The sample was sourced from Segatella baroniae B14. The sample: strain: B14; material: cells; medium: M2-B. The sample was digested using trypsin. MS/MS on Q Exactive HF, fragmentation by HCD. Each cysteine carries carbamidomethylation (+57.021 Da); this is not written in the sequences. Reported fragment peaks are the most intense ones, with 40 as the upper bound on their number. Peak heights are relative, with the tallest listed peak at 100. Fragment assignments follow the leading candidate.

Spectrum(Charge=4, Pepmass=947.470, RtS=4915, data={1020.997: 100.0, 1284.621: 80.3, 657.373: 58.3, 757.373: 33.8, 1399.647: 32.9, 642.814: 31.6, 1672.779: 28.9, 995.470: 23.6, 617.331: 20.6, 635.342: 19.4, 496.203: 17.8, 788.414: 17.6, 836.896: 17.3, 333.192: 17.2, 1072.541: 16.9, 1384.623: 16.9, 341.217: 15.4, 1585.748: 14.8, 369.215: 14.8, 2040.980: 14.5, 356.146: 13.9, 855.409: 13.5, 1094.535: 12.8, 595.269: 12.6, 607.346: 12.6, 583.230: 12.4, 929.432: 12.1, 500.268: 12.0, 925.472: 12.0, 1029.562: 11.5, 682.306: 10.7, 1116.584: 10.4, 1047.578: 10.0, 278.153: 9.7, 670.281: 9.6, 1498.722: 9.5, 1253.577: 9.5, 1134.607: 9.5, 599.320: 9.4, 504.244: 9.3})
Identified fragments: 333.192 y2 +WK, 657.373 y5 +PQV, 788.414 y6 +M, 925.472 y7 +H, 1072.541 y8 +F, 1284.621 y10 +PD, 642.814 y10^2+, 1399.647 y11 +D, 1498.722 y12 +V, 1585.748 y13 +S, 1672.779 y14 +S, 836.896 y14^2+, 2040.980 y18, 1020.997 y18^2+, 635.342 b6, 1047.578 b10, 1134.607 b11 +S, 617.331 b6-H2O, 1029.562 b10-H2O, 607.346 a6, 356.146 internal PEE, 369.215 internal PSAI
Peptide: LTSLGYPTTISPEEGTVPSAISSVDPDFHMPQVWK 90%
Matched intensity: 69% | Cleavages seen: 14 of 34 | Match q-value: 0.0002 | From protein: OmpA-related protein (PBR_2166, D8DWT8) | Residues: 712-746 | Stretches of unproven order: L1-Y6, P7-I10, P12-V17, P18-I21, P26-D27, P31-V33, W34-K35